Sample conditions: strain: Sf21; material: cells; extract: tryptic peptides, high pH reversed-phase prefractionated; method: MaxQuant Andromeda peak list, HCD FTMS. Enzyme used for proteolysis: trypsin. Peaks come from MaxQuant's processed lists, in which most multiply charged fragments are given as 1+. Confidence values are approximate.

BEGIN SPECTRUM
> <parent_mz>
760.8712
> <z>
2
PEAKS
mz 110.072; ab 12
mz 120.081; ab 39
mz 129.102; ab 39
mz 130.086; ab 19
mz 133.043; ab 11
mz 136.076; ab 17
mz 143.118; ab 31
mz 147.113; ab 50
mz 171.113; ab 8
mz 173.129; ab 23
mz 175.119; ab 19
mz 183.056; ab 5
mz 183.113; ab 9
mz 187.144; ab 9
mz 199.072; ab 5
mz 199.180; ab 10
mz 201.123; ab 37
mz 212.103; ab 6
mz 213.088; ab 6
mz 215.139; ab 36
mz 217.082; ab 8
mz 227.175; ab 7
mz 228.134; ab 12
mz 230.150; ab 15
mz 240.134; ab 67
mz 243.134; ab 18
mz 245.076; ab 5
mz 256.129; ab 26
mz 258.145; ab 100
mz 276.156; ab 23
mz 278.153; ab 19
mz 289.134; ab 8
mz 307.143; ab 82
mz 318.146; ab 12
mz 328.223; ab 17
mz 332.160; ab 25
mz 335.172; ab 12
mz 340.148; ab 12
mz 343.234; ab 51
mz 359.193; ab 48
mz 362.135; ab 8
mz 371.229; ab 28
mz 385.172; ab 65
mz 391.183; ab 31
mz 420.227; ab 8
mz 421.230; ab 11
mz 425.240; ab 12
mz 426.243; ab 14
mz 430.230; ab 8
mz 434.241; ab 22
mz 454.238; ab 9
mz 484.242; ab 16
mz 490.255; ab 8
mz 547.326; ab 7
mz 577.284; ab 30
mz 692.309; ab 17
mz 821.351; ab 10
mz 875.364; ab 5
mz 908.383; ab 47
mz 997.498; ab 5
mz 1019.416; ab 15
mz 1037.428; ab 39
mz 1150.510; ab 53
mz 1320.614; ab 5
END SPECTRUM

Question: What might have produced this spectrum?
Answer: ISGILESEDSVDEK (very strong, 99%)

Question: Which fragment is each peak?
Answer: 147.113: y1, 276.156: y2, 391.183: y3, 490.255: y4, 577.284: y5, 692.309: y6, 821.351: y7, 908.383: y8, 1037.428: y9, 1150.510: y10, 1320.614: y12, 201.123: b2, 258.145: b3, 371.229: b4, 129.102: y1-H2O, 130.086: y1-NH3, 1019.416: y9-H2O, 183.113: b2-H2O, 240.134: b3-H2O, 173.129: a2, 230.150: a3, 343.234: a4, 143.118: internal GI-CO, 171.113: internal GI, 199.072: internal ES-H2O, 199.180: internal IL-CO, 215.139: internal LE-CO, 217.082: internal ES, 227.175: internal IL, 243.134: internal LE, 245.076: internal ED